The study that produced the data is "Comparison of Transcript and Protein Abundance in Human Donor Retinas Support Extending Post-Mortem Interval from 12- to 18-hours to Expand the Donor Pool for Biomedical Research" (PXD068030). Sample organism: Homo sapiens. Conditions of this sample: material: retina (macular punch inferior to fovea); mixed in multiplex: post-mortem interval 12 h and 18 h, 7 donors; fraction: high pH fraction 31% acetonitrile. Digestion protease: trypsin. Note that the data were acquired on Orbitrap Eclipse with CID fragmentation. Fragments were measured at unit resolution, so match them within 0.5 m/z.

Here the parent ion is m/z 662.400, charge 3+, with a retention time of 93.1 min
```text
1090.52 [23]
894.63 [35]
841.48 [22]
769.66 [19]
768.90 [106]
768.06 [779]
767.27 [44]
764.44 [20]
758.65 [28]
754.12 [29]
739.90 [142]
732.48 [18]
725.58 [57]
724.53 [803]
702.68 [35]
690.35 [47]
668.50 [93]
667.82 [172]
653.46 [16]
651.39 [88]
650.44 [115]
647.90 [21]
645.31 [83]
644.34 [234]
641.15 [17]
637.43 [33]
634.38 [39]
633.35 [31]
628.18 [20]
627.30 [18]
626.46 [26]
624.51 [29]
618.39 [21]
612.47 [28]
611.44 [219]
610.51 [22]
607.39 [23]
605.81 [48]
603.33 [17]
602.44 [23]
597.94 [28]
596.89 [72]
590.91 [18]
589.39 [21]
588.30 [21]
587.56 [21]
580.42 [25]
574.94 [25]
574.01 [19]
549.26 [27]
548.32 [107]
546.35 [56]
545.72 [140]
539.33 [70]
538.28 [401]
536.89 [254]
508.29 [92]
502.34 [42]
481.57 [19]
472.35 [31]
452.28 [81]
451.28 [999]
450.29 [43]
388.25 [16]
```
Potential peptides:
- (tmtpro)-VTLLETEMLLSK(tmtpro): 99%
Molecular formula: C77[13C]14H159N15[15N]4O26S | Calculated mass: 1984.1775 Da | Matched intensity: 65% | Cleavages seen: 6 of 11 | Neutral mass: 1984.178 Da
Peaks accounted for: 451.28 [y_1], 724.53 [b_10++], 768.06 [b_11++], 538.28 [y_2], 536.89 [b_7-H2O++], 611.44 [b_8++], 667.82 [b_9++], 545.72 [b_7++], 452.28 [y_1 13C], 539.33 [y_2 13C], 634.38 [y_3-NH3], 633.35 [y_3-H2O], 1090.52 [b_7], 618.39 [b_3], 764.44 [y_4]